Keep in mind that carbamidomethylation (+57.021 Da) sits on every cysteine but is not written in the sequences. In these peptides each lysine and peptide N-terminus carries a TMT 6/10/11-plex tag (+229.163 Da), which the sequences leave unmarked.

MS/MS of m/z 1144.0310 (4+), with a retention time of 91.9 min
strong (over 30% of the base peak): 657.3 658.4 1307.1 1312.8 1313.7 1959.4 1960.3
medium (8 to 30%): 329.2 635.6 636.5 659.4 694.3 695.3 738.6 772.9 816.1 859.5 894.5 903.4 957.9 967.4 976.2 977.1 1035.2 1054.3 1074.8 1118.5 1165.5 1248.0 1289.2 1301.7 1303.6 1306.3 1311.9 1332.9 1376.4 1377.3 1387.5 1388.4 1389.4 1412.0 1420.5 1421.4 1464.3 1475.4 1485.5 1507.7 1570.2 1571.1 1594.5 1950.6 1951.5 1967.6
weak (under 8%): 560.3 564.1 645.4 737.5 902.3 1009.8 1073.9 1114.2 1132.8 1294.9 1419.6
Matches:
  SCGSSCADSFVSSSSSQPVSIFSTSQAGLSSLCSDEPPSK: toss-up
Observed mass: 4572.095 Da
Fragment matches: y4^2+ at 329.2, y3 at 560.3, y4 at 657.3, y4 M+1 at 658.4, b8 at 1054.3, b19^2+ at 1073.9, y19^2+ at 1114.2, b22^2+ at 1248.0, b24-H2O^2+ at 1332.9, y24^2+ or b25-H2O^2+ at 1376.4, b11 at 1387.5, b11 M+1 at 1388.4, y25^2+ at 1419.6

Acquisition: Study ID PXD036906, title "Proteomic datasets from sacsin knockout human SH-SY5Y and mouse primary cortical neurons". The specimen is from Mus musculus. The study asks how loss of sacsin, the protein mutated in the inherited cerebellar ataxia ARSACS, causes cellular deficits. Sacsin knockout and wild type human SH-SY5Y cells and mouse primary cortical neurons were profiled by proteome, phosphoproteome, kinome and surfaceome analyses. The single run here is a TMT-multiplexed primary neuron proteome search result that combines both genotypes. Digested with trypsin. Ion dissociation was performed by CID. Fragment m/z values are accurate only to about 0.5.